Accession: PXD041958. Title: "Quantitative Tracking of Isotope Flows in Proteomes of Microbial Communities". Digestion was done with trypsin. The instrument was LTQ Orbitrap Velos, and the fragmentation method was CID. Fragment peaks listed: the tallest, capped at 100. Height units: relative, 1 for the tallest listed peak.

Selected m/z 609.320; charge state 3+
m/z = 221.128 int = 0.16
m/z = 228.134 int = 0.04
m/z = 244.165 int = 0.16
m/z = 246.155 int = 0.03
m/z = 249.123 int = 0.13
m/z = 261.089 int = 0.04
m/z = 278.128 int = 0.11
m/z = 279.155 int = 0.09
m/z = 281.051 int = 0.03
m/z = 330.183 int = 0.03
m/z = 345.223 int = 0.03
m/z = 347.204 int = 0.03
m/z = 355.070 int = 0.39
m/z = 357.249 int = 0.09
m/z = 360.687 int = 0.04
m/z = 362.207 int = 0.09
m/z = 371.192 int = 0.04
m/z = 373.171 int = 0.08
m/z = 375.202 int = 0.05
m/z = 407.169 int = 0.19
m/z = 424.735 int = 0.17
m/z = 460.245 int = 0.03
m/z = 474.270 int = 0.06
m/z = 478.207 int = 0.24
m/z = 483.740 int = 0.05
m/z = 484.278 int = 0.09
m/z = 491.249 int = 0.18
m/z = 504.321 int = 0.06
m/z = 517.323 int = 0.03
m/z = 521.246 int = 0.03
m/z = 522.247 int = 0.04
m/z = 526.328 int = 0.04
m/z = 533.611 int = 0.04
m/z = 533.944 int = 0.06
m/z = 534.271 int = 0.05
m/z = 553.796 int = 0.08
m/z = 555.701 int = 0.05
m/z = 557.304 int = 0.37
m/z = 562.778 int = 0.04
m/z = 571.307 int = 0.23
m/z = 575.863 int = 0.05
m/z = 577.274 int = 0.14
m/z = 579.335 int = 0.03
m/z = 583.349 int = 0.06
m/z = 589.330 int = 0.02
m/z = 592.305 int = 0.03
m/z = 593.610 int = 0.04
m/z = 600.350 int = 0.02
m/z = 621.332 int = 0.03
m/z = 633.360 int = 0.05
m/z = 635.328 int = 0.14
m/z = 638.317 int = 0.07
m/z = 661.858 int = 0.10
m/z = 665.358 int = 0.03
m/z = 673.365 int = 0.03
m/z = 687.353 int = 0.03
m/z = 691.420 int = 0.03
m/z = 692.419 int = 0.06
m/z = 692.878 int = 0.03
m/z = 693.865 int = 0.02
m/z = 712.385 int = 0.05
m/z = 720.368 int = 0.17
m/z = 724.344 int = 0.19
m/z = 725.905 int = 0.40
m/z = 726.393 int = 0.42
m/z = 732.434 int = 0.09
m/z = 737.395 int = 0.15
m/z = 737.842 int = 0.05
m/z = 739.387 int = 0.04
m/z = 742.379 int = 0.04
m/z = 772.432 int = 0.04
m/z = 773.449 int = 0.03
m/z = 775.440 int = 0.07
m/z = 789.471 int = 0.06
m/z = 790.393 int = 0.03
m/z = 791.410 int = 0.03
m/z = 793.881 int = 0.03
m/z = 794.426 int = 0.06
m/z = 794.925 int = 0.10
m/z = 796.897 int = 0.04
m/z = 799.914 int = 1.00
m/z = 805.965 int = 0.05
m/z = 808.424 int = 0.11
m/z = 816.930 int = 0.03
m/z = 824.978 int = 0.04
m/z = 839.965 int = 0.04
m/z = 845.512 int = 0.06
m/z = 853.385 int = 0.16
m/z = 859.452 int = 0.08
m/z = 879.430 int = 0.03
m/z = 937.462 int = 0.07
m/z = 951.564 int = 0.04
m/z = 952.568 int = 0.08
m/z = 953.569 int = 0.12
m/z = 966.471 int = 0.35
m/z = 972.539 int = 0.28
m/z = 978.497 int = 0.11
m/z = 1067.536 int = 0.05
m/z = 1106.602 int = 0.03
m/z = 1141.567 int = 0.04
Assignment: GGIFEN[+0.9840]FLVKYPDVAR
Posterior probability: 0.95
Not ruled out: -
PTMs: deamidation on N6
Formula: C86H128N20O24
Calculated monoisotopic mass: 1824.9410 Da
Bonds covered: 11 of 15
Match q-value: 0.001
Residues the ladder does not order: N6-L8, A15-R16
Peak identities:
228.134  b3
246.155  y2
279.155  y5 2+
345.223  y3
347.204  a4
360.687  y6 2+
375.202  b4
424.735  y7 2+
460.245  y4
474.270  y8 2+
504.321  internal LVKY
533.611  y13 3+
533.944  y13 3+ isotope
553.796  b10 2+
557.304  y5
571.307  y14 3+
635.328  b11 2+
661.858  y11 2+
720.368  y6
791.410  y13-NH3 2+
799.914  y13 2+
879.430  b8
978.497  b9